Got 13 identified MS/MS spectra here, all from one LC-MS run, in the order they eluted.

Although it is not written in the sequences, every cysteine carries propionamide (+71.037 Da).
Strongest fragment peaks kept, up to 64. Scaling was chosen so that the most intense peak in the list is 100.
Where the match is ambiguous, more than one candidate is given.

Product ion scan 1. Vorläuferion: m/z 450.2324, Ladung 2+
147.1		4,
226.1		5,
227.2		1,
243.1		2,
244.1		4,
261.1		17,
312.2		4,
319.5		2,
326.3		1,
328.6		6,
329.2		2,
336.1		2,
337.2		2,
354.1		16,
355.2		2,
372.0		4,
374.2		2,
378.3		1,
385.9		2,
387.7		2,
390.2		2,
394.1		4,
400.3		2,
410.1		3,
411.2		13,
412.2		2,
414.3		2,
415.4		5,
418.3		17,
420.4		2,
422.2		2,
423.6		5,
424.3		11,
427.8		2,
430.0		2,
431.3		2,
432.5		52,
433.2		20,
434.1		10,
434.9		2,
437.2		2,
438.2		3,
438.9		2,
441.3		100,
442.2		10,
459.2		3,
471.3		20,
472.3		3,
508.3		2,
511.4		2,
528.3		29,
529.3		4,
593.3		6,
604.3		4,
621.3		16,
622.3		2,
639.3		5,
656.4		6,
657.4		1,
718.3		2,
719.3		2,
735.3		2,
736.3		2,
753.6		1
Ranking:
1) ENQGPLNK	0.99
Modified residues: none
Fragment matches: y1 +K = 147.1, y2 +N = 261.1, y4 +PL = 471.3, y5 +G = 528.3, y6 +Q = 656.4, y2-H2O = 243.1, b2-H2O = 226.1, b3-H2O = 354.1, b4-H2O = 411.2, b5-H2O = 508.3, b6-H2O = 621.3, b7-H2O = 735.3, p-H2O++ = 441.3, y4 isotope = 472.3, y5 isotope = 529.3, y6 isotope = 657.4

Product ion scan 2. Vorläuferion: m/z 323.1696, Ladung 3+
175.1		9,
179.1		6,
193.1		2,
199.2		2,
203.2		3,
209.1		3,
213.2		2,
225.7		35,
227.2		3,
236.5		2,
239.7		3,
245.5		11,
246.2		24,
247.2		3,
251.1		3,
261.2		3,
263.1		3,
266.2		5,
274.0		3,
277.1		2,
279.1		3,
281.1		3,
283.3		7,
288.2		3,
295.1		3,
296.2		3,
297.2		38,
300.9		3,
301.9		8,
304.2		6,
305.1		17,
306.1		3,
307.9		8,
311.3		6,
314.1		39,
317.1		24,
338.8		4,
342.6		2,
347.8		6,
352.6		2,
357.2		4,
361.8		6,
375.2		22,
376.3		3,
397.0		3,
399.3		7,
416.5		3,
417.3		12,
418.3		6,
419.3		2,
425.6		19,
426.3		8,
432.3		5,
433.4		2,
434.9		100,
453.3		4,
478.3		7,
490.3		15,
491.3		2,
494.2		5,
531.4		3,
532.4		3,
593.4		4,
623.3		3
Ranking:
1) VAHGLDEAR	0.99
Modified residues: none
Fragment matches: y1 +R = 175.1, y2 +A = 246.2, y3 +E = 375.2, y4 +D = 490.3, y4++ = 245.5, y8++ = 434.9, b5 = 478.3, b6 +D = 593.4, b6++ = 297.2, y3-H2O = 357.2, p-H2O+++ = 317.1, y3 isotope = 376.3, y4 isotope = 491.3

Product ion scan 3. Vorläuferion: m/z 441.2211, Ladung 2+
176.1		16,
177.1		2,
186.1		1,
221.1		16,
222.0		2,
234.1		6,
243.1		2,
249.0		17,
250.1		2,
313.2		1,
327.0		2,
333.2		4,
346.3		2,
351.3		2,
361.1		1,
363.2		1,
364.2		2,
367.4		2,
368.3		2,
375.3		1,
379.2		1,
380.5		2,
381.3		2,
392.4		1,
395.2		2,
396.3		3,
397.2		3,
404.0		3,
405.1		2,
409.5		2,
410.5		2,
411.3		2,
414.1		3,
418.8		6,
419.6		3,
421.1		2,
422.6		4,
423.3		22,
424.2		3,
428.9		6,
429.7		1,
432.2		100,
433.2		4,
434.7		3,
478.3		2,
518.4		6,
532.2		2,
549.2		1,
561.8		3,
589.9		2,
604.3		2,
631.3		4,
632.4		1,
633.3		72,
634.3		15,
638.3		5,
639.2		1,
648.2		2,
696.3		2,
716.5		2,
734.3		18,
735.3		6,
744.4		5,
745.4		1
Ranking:
1) FTDNAVSK	0.99
Modified residues: none
Fragment matches: y2 +SK = 234.1, y3 +V = 333.2, y5 +NA = 518.4, y6 +D = 633.3, y7 +T = 734.3, b2 +FT = 249.0, b3 +D = 364.2, b6 +NAV = 648.2, b7 +S = 735.3, b6-NH3 = 631.3, a2 = 221.1, p-H2O++ = 432.2, b6-NH3 isotope = 632.4, y6 isotope = 634.3

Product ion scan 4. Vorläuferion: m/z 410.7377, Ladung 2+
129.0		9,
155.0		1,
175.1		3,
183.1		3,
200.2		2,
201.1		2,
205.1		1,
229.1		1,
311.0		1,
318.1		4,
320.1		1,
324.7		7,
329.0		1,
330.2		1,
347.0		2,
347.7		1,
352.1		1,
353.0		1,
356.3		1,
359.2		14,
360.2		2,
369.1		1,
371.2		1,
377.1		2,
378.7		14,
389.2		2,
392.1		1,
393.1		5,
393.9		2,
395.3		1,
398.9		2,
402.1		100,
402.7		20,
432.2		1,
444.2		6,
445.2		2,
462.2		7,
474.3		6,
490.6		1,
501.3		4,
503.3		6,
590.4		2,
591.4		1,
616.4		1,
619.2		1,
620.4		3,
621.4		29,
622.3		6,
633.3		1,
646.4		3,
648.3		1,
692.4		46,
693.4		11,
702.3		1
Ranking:
1) KAFDAIR	0.99
Modified residues: none
Fragment matches: y1 +R = 175.1, y3 +AI = 359.2, y4 +D = 474.3, y5 +F = 621.4, y6 +A = 692.4, b4 = 462.2, b6 +AI = 646.4, b2-NH3 = 183.1, b4-H2O = 444.2, p-H2O++ = 402.1, p-NH3++ = 402.7, y3 isotope = 360.2, y5 isotope = 622.3, y6 isotope = 693.4

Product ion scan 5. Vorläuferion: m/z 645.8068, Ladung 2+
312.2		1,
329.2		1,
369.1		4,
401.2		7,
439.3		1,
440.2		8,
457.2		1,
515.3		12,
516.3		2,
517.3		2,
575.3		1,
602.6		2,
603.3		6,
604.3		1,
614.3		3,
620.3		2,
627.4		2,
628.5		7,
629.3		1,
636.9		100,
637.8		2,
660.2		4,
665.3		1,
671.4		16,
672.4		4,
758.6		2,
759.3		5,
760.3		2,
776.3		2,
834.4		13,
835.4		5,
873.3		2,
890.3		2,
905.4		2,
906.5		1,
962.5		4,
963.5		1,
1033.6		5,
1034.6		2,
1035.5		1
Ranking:
1) QEAGAYGVNPER	0.99
Modified residues: none
Fragment matches: y3 +PER = 401.2, y4 +N = 515.3, y5 +V = 614.3, y6 +G = 671.4, y7 +Y = 834.4, y9 +GA = 962.5, y10 +A = 1033.6, b6 = 620.3, b8 +GV = 776.3, b4-NH3 = 369.1, b5-NH3 = 440.2, b6-NH3 = 603.3, b7-NH3 = 660.2, b8-NH3 = 759.3, p-H2O++ = 636.9, y4 isotope = 516.3, b6-NH3 isotope = 604.3, y6 isotope = 672.4, b8-NH3 isotope = 760.3, y7 isotope = 835.4, y9 isotope = 963.5, y10 isotope = 1034.6

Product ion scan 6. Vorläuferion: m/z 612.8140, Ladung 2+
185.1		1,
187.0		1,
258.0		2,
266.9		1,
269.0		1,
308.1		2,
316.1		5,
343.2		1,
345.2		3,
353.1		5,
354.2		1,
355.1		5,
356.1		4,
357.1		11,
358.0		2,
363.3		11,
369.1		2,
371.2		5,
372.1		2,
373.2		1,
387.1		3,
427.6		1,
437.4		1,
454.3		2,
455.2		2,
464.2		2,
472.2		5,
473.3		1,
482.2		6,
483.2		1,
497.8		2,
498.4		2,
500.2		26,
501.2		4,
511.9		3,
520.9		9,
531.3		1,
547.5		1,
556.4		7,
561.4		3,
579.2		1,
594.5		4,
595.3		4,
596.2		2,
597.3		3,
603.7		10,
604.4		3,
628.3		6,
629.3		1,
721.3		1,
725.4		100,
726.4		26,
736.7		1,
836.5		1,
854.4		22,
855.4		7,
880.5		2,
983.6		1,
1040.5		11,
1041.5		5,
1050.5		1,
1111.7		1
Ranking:
1) LAGEEPPGEGIR	0.99
Modified residues: none
Fragment matches: y3 +GIR = 345.2, y5 +GE = 531.3, y6 +P = 628.3, y7 +P = 725.4, y7++ = 363.3, y8 +E = 854.4, y10 +GE = 1040.5, y10++ = 520.9, y11++ +A = 556.4, b4 = 371.2, b5 +E = 500.2, b6 +P = 597.3, y10-H2O++ = 511.9, b4-H2O = 353.1, b5-H2O = 482.2, a5 = 472.2, p-H2O++ = 603.7, b4-H2O isotope = 354.2, b5-H2O isotope = 483.2, b5 isotope = 501.2, y6 isotope = 629.3, y7 isotope = 726.4, y8 isotope = 855.4, y10 isotope = 1041.5

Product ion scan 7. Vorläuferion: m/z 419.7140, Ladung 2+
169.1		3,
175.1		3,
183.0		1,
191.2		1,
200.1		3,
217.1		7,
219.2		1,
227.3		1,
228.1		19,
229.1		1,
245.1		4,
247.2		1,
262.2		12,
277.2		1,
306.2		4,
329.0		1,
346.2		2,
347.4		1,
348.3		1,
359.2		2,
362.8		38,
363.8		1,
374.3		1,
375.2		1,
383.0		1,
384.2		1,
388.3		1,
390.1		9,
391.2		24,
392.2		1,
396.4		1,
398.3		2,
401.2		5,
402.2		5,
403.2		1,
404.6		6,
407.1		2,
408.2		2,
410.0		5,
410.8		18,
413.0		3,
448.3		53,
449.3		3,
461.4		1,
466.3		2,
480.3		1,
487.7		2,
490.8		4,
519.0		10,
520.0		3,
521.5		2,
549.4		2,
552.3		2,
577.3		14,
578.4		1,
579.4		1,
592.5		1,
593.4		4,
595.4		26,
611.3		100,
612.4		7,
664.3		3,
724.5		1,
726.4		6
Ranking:
1) GGIYWSR	0.99
Modified residues: none
Fragment matches: y1 +R = 175.1, y2 +S = 262.2, y3 +W = 448.3, y4 +Y = 611.3, y4++ = 306.2, y5++ +I = 362.8, b3 +GGI = 228.1, b4 +Y = 391.2, b5 +W = 577.3, b6 +S = 664.3, y2-NH3 = 245.1, y4-H2O = 593.4, a3 = 200.1, p-H2O++ = 410.8, b4 isotope = 392.2, y3 isotope = 449.3, b5 isotope = 578.4, y4 isotope = 612.4

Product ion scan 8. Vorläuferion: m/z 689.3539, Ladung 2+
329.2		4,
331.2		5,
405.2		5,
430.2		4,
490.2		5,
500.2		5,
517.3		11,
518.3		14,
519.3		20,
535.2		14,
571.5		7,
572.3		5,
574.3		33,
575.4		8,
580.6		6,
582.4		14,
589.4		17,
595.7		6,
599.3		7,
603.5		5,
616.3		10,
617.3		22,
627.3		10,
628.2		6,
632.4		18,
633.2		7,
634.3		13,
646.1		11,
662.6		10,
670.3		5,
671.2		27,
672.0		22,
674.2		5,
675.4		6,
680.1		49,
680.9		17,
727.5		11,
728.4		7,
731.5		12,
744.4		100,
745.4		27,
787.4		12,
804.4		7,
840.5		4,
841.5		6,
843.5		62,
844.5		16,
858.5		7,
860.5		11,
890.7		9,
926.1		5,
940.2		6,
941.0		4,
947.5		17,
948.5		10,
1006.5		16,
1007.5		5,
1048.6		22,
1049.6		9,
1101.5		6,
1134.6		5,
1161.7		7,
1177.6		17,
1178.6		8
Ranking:
1) SLGNYVGINESPK	0.99
Modified residues: none
Fragment matches: y3 +SPK = 331.2, y5 +NE = 574.3, y7 +GI = 744.4, y8 +V = 843.5, y9 +Y = 1006.5, y11 +GN = 1177.6, y11++ = 589.4, y12++ +L = 646.1, b5 = 535.2, b6 +V = 634.3, b8 +GI = 804.4, b11 +NES = 1134.6, y6-NH3 = 670.3, b5-H2O = 517.3, b5-NH3 = 518.3, b6-H2O = 616.3, b6-NH3 = 617.3, b8-NH3 = 787.4, p-H2O++ = 680.1, y5 isotope = 575.4, y7 isotope = 745.4, y8 isotope = 844.5, y9 isotope = 1007.5, y11 isotope = 1178.6

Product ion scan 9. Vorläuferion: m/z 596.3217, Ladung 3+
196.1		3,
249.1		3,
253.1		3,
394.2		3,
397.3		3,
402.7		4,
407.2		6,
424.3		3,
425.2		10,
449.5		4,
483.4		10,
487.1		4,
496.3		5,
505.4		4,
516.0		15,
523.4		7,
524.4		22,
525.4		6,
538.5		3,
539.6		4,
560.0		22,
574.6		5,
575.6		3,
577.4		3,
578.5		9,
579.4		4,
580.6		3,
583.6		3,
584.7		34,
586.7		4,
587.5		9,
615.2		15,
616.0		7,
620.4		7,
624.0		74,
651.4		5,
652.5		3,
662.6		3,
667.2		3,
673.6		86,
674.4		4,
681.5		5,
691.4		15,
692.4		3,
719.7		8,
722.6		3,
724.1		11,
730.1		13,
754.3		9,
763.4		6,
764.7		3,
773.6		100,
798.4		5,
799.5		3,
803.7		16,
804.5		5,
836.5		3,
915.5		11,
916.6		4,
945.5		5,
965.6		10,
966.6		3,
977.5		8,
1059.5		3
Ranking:
1) QISLVQANEIADAMKR	0.99
Modified residues: none
Fragment matches: y4 = 505.4, y5 +D = 620.4, y6 +A = 691.4, y10++ = 560.0, y11++ +Q = 624.0, y12++ +V = 673.6, y13++ +L = 730.1, y14++ +S = 773.6, b11++ = 584.7, y8-H2O = 915.5, b4-H2O = 424.3, b4-NH3 = 425.2, b5-H2O = 523.4, b6-H2O = 651.4, b8-H2O = 836.5, b9-H2O = 965.6, b9-H2O++ = 483.4, y14+++ or y9-NH3++ = 516.0, y9++ or b5-NH3 = 524.4, y6 isotope = 692.4, y8-H2O isotope = 916.6, b9-H2O isotope = 966.6

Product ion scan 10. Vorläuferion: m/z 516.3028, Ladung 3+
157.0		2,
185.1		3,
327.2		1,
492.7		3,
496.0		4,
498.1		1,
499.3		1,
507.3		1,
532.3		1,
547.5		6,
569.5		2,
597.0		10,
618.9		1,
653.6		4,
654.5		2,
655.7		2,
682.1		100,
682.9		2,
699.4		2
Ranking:
1) ALGIVPHEDTLLLR	0.90
Modified residues: none
Fragment matches: y9++ = 547.5, y10++ +V = 597.0, y11++ +I = 653.6, y12++ +G = 682.1, y13+++ +L = 492.7, b2 +AL = 185.1

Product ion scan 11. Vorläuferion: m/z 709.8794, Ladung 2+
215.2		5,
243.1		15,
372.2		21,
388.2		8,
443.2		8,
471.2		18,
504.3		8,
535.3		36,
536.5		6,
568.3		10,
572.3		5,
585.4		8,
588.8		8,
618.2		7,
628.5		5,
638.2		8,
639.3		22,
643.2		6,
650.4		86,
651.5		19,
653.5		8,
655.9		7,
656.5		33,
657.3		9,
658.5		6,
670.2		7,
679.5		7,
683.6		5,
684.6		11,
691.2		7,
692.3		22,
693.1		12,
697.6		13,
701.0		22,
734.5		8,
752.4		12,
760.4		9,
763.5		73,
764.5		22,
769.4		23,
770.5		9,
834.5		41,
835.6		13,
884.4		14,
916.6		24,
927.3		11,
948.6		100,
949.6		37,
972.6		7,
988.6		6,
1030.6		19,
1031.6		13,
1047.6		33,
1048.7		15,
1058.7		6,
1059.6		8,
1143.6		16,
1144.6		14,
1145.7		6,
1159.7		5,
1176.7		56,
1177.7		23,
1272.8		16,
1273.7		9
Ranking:
1) IEEVNAIDFIQK	0.99
Modified residues: none
Fragment matches: y3 +IQK = 388.2, y4 +F = 535.3, y5 +D = 650.4, y6 +I = 763.5, y7 +A = 834.5, y8 +N = 948.6, y9 +V = 1047.6, y10 +E = 1176.7, y10++ = 588.8, y11++ +E = 653.5, b2 +IE = 243.1, b3 +E = 372.2, b4 +V = 471.2, b5 +N = 585.4, b6 +A = 656.5, b7 +I = 769.4, b8 +D = 884.4, b9 +F = 1031.6, b11 +IQ = 1272.8, y9-NH3 = 1030.6, y10-NH3 = 1159.7, b5-NH3 = 568.3, b6-H2O = 638.2, b6-NH3 = 639.3, b7-NH3 = 752.4, a2 = 215.2, a4 = 443.2, p-H2O++ = 701.0, y5 isotope = 651.5, b6 isotope = 657.3, y6 isotope = 764.5, b7 isotope = 770.5, y7 isotope = 835.6, y8 isotope = 949.6, y9 isotope = 1048.7, y10 isotope = 1177.7, b11 isotope = 1273.7

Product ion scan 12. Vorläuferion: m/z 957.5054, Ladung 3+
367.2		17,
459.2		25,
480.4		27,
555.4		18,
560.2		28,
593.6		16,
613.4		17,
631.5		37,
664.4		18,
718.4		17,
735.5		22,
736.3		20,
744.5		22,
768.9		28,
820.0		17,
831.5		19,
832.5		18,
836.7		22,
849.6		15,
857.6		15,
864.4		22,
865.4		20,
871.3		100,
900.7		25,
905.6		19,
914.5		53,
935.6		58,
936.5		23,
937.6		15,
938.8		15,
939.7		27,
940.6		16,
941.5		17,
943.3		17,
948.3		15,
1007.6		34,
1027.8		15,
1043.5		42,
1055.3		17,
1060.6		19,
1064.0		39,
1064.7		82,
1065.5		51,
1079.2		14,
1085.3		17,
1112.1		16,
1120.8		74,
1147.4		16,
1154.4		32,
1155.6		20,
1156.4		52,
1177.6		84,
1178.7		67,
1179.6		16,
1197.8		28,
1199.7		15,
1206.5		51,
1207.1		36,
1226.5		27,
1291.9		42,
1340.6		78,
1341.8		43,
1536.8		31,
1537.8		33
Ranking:
1) KGILADDPFQTIDQEGVGELIATGINR	0.99
Modified residues: none
Fragment matches: y4 = 459.2, y5 +T = 560.2, y6 +A = 631.5, y7 +I = 744.5, y8 +L = 857.6, y10 +GE = 1043.5, y12 +GV = 1199.7, b15++ = 836.7, b17++ +GV = 914.5, b18++ +G = 943.3, b19++ +E = 1007.6, b20++ +L = 1064.0, b21++ +I = 1120.8, b22++ +A = 1156.4, b23++ +T = 1206.5, b25++ +GI = 1291.9, y6-H2O = 613.4, b17-H2O++ = 905.6, b23-H2O++ = 1197.8

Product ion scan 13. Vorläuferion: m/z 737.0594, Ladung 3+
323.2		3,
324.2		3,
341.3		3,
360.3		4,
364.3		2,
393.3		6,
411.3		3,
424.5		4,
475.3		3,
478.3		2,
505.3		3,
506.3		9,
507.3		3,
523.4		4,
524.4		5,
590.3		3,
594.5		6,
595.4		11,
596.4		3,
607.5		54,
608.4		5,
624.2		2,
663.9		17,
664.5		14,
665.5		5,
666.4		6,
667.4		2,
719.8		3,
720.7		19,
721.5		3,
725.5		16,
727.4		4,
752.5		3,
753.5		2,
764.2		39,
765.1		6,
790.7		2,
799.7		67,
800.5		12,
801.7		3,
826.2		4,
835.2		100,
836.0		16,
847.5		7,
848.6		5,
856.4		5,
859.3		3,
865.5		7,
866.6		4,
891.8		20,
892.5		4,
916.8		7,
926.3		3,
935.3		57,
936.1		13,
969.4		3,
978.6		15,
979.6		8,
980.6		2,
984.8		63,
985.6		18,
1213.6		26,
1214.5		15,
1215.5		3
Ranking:
1) QLVSLAASLIPFLEHDDANR	0.99
Modified residues: none
Fragment matches: y3 +ANR = 360.3, y4 +D = 475.3, y5 +D = 590.3, y6 +H = 727.4, y7 +E = 856.4, y8 +L = 969.4, y10 +PF = 1213.6, y10++ = 607.5, y11++ +I = 663.9, y12++ +L = 720.7, y13++ +S = 764.2, y14++ +A = 799.7, y15++ +A = 835.2, y16++ +L = 891.8, y17++ +S = 935.3, y18++ +V = 984.8, b3 +QLV = 341.3, b3-H2O = 323.2, b4-NH3 = 411.3, b5-H2O = 523.4, b5-NH3 = 524.4, b6-NH3 = 595.4, b7-NH3 = 666.4, b9-H2O = 865.5, b10-H2O = 978.6, b6-NH3 isotope = 596.4, b7-NH3 isotope = 667.4, y10 isotope = 1214.5

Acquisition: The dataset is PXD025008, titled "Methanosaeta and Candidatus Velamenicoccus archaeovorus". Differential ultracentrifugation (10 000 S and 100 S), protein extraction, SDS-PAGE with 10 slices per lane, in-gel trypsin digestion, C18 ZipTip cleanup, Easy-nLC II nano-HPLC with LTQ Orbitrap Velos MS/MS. Sample conditions: run type: fraction series; organism: Methanosaeta and Candidatus Velamenicoccus archaeovorus (enrichment culture); material: cells; medium: methanogenic medium with limonene as carbon source; extract: 10 000 S pellet (10kS cells); fraction: gel slice 02. Proteins were cut into peptides with trypsin. Fragmentation: CID; instrument: LTQ Orbitrap Velos. Fragments were measured at unit resolution, so match them within 0.5 m/z.